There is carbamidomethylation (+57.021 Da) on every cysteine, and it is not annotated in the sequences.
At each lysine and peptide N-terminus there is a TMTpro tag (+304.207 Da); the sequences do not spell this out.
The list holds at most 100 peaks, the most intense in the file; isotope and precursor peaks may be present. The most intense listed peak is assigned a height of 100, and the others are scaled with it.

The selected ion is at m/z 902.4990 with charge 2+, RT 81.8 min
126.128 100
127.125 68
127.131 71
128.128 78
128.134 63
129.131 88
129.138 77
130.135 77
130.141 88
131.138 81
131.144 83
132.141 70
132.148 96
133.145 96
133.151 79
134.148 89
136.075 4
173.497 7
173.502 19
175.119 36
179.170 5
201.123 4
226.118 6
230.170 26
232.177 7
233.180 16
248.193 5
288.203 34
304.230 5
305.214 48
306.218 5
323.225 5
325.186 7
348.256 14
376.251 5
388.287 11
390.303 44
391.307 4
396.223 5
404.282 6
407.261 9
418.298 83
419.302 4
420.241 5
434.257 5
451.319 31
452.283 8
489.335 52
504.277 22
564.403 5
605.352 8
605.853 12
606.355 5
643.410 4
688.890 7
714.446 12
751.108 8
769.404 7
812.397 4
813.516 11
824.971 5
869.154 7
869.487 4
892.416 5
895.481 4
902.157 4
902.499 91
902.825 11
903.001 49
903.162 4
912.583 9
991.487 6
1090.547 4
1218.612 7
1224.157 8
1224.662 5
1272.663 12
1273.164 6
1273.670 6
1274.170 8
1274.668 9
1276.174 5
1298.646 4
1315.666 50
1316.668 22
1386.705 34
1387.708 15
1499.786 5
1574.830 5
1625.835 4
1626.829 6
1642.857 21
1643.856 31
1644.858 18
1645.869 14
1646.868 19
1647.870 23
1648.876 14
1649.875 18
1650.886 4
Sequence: IAPGAVVCVESEIR (99%)
Mods: only the fixed ones; Molecular formula: C72[13C]7H135N19[15N]2O24S; Monoisotopic mass: 1802.9885 Da; Error: -2.8 ppm; Bonds covered: 10 of 13; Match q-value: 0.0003; Precursor neutral mass: 1802.983 Da
Peak assignments:
m/z 126.128: reporter ion
m/z 132.148: reporter ion
m/z 133.145: reporter ion
m/z 902.499: parent++
m/z 134.148: reporter ion
m/z 130.141: reporter ion
m/z 129.131: reporter ion
m/z 418.298: b(1)+
m/z 131.144: reporter ion
m/z 131.138: reporter ion
m/z 133.151: reporter ion
m/z 128.128: reporter ion
m/z 130.135: reporter ion
m/z 129.138: reporter ion
m/z 127.131: reporter ion
m/z 132.141: reporter ion
m/z 127.125: reporter ion
m/z 128.134: reporter ion
m/z 489.335: b(2)+
m/z 1315.666: y(12)+
m/z 903.001: parent++ M+1
m/z 305.214: cleaved tag
m/z 390.303: a(1)+
m/z 175.119: y(1)+
m/z 288.203: y(2)+
m/z 1386.705: y(13)+
m/z 504.277: y(4)+
m/z 1316.668: y(12)+ M+1
m/z 1387.708: y(13)+ M+1
m/z 714.446: b(5)+
m/z 813.516: b(6)+
m/z 912.583: b(7)+
m/z 325.186: internal PGAV
m/z 1218.612: y(11)+
m/z 991.487: y(8)+
m/z 226.118: internal APG
m/z 306.218: cleaved tag M+1
m/z 892.416: y(7)+
m/z 391.307: a(1)+ M+1
m/z 419.302: b(1)+ M+1
m/z 643.410: b(4)+
m/z 1298.646: y(12)-NH3+
m/z 1090.547: y(9)+

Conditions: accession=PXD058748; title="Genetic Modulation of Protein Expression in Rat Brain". Sample: Rattus norvegicus. Conditions of this sample: material: whole brain. Digested with trypsin. Instrument: Orbitrap Fusion; fragmentation: HCD.